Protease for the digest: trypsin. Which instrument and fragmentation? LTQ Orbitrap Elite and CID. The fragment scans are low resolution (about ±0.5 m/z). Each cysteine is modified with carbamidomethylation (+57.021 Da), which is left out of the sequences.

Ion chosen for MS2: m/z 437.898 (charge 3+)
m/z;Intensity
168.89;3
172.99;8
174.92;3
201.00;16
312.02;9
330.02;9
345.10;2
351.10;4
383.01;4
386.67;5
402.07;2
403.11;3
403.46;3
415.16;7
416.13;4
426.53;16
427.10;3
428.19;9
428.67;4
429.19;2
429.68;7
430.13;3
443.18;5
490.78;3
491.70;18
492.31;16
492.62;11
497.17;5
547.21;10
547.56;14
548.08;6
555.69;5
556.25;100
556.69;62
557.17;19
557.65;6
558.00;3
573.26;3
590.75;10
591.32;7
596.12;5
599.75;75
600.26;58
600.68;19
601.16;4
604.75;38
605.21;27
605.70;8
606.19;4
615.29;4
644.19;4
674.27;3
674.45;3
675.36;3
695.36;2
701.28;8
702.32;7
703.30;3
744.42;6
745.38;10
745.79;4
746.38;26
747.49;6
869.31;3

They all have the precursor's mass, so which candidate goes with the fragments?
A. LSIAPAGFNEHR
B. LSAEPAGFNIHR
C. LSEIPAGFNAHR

Result: C, LSEIPAGFNAHR. Match counts for b and y ions: 8 for A, 5 for B and 15 for C.

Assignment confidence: 99%
Annotated peaks: 172.99 [a2+]; 174.92 [y1+]; 201.00 [b2+]; 312.02 [y2+]; 330.02 [b3+]; 351.10 [y6++]; 383.01 [y3+]; 386.67 [y7++]; 443.18 [b4+]; 491.70 [y9++ or b10-H2O++]; 497.17 [y4+]; 547.21 [y10-H2O++]; 556.25 [y10++]; 590.75 [y11-H2O++]; 599.75 [y11++]; 644.19 [y5+]; 701.28 [y6+]; 869.31 [y8+]